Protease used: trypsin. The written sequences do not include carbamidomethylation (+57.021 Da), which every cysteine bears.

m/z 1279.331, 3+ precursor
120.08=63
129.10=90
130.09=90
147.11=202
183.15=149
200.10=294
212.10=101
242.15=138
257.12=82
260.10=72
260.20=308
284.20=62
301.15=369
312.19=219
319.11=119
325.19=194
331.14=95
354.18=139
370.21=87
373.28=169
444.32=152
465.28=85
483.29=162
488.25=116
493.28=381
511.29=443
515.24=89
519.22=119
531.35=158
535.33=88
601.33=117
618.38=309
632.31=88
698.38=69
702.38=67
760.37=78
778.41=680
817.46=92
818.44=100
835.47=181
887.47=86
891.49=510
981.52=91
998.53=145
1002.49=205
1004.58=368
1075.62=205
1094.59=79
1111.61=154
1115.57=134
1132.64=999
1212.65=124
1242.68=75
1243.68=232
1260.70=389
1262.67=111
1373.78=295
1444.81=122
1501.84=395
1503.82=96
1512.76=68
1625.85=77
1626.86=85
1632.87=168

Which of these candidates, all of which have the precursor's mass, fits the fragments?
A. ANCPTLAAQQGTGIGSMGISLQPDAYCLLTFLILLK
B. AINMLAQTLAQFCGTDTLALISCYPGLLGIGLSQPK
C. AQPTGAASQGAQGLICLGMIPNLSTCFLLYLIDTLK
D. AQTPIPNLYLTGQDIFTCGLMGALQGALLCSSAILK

Answer: D
Ion matches (b and y): 4 for A, 1 for B, 3 for C and 25 for D.

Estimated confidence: high, 99%
Peak identities: 147.11 y1, 260.20 y2, 373.28 y3, 444.32 y4, 531.35 y5, 618.38 y6, 778.41 y7, 891.49 y8, 1004.58 y9, 1075.62 y10, 1132.64 y11, 1260.70 y12, 1373.78 y13, 1444.81 y14, 1501.84 y15, 1632.87 y16, 200.10 b2, 301.15 b3, 511.29 b5, 835.47 b8, 998.53 b9, 1111.61 b10, 1212.65 b11, 1512.76 b14, 1625.85 b15, 129.10 y1-H2O, 130.09 y1-NH3, 1242.68 y12-H2O, 1243.68 y12-NH3, 493.28 b5-H2O, 817.46 b8-H2O, 818.44 b8-NH3, 1094.59 b10-NH3, 483.29 a5, 212.10 int(PN), 242.15 int(LQ), 257.12 int(QGA), 260.10 int(MGA), 312.19 int(TPI), 319.11 int(TCG), 325.19 int(IPN), 331.14 int(CGL), 370.21 int(GALQ), 535.33 int(PIPNL), 601.33 int(PNLYL), 698.38 int(PIPNLY), 702.38 int(PNLYLT), 120.08 imm F, 1626.86 b15 iso1